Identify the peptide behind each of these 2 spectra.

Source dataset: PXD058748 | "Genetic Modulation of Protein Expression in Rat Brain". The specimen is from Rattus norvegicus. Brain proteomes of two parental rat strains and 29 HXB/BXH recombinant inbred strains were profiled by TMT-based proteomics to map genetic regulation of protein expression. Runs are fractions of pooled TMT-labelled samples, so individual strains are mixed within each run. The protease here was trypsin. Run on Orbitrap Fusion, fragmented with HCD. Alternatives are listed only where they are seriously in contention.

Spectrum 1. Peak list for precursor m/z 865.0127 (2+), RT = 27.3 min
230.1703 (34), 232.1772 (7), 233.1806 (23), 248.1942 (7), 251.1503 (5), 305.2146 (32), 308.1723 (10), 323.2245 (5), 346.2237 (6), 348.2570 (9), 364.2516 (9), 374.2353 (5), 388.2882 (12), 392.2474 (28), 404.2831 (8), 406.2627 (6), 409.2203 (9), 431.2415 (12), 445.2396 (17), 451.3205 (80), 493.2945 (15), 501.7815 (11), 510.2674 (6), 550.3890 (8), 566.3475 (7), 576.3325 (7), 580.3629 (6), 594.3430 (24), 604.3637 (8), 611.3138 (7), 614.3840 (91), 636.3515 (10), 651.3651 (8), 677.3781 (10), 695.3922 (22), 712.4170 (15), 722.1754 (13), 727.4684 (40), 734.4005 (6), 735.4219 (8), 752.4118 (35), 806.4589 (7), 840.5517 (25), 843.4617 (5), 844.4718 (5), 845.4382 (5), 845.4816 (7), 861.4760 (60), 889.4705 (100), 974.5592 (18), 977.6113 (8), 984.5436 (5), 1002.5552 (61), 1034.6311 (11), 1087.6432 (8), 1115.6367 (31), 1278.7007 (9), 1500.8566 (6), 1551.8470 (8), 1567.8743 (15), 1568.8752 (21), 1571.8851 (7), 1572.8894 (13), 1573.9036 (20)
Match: (tmtpro)-STTTGHLIYK(tmtpro)
Est. probability: 99%
Share of listed intensity explained: 70%
Fragment assignments:
230.1703 34 ?
232.1772 7 ?
233.1806 23 ?
248.1942 7 ?
251.1503 5 internal HL
305.2146 32 whole tag
308.1723 10 internal GHL
323.2245 5 ?
346.2237 6 ?
348.2570 9 ?
364.2516 9 a1
374.2353 5 ?
388.2882 12 ?
392.2474 28 b1
404.2831 8 ?
406.2627 6 ?
409.2203 9 internal TGHL
431.2415 12 ?
445.2396 17 b6(2+)
451.3205 80 y1
493.2945 15 b2
501.7815 11 b7(2+)
510.2674 6 ?
550.3890 8 ?
566.3475 7 a3
576.3325 7 b3-H2O
580.3629 6 ?
594.3430 24 b3
604.3637 8 ?
611.3138 7 ?
614.3840 91 y2
636.3515 10 ?
651.3651 8 ?
677.3781 10 b4-H2O
695.3922 22 b4
712.4170 15 ?
722.1754 13 ?
727.4684 40 y3
734.4005 6 b5-H2O
735.4219 8 ?
752.4118 35 b5
806.4589 7 ?
840.5517 25 y4
843.4617 5 ?
844.4718 5 ?
845.4382 5 ?
845.4816 7 ?
861.4760 60 a6
889.4705 100 b6
974.5592 18 a7
977.6113 8 y5
984.5436 5 b7-H2O
1002.5552 61 b7
1034.6311 11 y6
1087.6432 8 a8
1115.6367 31 b8
1278.7007 9 b9
1500.8566 6 ?
1551.8470 8 ?
1567.8743 15 ?
1568.8752 21 ?
1571.8851 7 ?
1572.8894 13 ?
1573.9036 20 ?

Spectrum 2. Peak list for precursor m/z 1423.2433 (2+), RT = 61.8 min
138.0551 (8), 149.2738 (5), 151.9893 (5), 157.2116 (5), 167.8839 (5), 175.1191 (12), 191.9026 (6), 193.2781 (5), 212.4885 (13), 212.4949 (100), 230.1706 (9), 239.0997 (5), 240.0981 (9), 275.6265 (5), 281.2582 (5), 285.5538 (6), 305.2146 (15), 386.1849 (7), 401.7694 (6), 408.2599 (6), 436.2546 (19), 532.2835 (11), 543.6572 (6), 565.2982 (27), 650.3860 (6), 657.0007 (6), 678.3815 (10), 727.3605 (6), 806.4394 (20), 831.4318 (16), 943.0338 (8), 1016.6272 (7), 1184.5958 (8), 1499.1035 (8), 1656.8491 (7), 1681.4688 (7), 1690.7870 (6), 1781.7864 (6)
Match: (tmtpro)-MELQQQQQQVVQLEGLENATAR
Est. probability: 90%
Share of listed intensity explained: 36%; Species: Rattus norvegicus
Fragment assignments:
138.0551 8 ?
149.2738 5 ?
151.9893 5 ?
157.2116 5 ?
167.8839 5 ?
175.1191 12 y1
191.9026 6 ?
193.2781 5 ?
212.4885 13 ?
212.4949 100 ?
230.1706 9 ?
239.0997 5 ?
240.0981 9 ?
275.6265 5 ?
281.2582 5 ?
285.5538 6 ?
305.2146 15 whole tag
386.1849 7 ?
401.7694 6 ?
408.2599 6 a1
436.2546 19 b1
532.2835 11 y5
543.6572 6 ?
565.2982 27 b2
650.3860 6 a3
657.0007 6 ?
678.3815 10 b3
727.3605 6 ?
806.4394 20 b4
831.4318 16 y8
943.0338 8 ?
1016.6272 7 ?
1184.5958 8 y11-NH3
1499.1035 8 ?
1656.8491 7 ?
1681.4688 7 ?
1690.7870 6 ?
1781.7864 6 ?